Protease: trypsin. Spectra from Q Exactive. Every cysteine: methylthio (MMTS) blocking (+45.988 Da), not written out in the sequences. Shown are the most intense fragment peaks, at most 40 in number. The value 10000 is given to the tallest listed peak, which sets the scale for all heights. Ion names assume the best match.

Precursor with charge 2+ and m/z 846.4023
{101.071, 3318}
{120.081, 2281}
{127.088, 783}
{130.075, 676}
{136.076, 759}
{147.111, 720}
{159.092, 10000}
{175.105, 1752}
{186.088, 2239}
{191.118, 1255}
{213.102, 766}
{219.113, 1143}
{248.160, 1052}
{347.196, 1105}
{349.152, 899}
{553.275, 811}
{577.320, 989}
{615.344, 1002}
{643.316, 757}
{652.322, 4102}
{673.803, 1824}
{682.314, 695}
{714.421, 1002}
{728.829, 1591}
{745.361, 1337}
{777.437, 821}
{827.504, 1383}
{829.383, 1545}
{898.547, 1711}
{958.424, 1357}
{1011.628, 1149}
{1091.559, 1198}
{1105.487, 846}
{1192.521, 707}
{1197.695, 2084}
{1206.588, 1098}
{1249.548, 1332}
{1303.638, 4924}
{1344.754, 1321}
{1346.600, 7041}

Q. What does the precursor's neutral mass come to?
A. Result 1690.790 Da; calc: (m/z − 1.00728) × 2.

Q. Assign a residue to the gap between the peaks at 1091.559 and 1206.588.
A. Subtraction gives 115.029, which matches the residue mass of aspartate (D) (115.027).

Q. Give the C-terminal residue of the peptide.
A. It is lysine (K).

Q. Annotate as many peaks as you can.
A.
147.111 → y1
248.160 → y2
577.320 → y5
777.437 → y7
1091.559 → y10
1206.588 → y11
1303.638 → y12
652.322 → y12++
745.361 → y13++
643.316 → y12-H2O++
101.071 → imm Q
159.092 → imm W

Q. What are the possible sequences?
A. AMWPDGEQSITEVTK (confident)
Probably mixed in: FAQPGSFEFEYSQR (2+, m/z 846.89): b2 219.113, y4 553.275, y5 682.314, y6 829.383, y7 958.424, y9 1192.521, y10 1249.548, y11 1346.600